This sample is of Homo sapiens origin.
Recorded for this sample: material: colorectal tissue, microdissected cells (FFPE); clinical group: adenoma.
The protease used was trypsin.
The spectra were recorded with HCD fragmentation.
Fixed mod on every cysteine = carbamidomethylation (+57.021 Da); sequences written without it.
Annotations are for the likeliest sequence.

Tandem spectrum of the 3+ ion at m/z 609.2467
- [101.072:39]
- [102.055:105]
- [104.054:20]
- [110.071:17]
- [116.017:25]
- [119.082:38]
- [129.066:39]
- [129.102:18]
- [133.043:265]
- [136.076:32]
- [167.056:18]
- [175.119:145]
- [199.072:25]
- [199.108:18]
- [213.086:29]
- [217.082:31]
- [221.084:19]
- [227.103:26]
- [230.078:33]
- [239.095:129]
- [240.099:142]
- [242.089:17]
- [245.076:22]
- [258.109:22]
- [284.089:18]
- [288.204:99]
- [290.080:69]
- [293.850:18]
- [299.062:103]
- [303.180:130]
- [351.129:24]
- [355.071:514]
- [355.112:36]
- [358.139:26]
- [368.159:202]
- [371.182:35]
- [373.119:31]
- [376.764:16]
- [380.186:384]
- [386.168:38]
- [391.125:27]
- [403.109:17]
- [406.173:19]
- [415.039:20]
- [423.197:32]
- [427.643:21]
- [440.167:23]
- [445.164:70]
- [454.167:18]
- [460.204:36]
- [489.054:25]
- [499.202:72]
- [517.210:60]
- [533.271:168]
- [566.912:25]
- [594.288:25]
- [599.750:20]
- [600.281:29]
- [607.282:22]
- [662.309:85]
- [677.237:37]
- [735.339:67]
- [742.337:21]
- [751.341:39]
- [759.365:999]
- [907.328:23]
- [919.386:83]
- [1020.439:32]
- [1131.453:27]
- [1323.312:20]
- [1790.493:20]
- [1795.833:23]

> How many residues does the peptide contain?
It contains 14 residues.

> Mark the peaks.
175.12 y1
303.18 y2
533.27 y4
662.31 y5
759.37 y6
380.19 y6++
919.39 y7
460.20 y7++
1020.44 y8
258.11 b2
386.17 b3
517.21 b4
677.24 b5
907.33 b7
742.34 y6-NH3
371.18 y6-H2O++
1131.45 y9-H2O
240.10 b2-H2O
368.16 b3-H2O
499.20 b4-H2O
102.06 a1
199.11 int PE-CO
227.10 int PE
290.08 int CE
101.07 imm. Q
104.05 imm. M
133.04 imm. C(cam)

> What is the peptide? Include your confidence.
EQQMCETCPETEQR, 0.99